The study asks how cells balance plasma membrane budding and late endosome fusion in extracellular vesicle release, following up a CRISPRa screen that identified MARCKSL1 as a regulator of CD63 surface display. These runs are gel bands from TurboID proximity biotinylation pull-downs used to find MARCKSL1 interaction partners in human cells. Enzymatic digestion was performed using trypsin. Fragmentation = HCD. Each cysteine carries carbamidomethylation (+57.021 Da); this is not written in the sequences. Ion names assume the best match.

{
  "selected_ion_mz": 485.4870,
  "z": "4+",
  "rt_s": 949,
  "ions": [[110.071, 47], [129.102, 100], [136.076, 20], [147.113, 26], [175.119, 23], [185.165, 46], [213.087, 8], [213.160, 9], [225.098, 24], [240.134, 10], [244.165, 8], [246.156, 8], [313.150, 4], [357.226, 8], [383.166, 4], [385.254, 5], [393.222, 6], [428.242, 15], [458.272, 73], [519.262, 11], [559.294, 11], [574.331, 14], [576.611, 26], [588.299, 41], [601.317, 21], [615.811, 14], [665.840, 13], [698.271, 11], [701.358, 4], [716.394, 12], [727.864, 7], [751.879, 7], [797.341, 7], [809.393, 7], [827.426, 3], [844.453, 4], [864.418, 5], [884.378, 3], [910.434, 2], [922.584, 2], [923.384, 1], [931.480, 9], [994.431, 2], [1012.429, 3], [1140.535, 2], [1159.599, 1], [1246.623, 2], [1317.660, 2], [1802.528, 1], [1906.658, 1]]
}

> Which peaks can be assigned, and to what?
175.119 -> y1; 246.156 -> y2; 601.317 -> y10 2+; 665.840 -> y11 2+; 701.358 -> y12 2+; 751.879 -> y13 2+; 809.393 -> y14 2+; 225.098 -> b2; 923.384 -> b9; 110.071 -> Imm-H

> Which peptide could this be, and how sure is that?
HSPDTAEGQLKEDREAR
Assignment confidence: confident, 99%
Could also be: -

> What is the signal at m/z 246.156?
m/z: 246.156 | Ion: y2 | Description: the last 2 residues (AR), charge 1+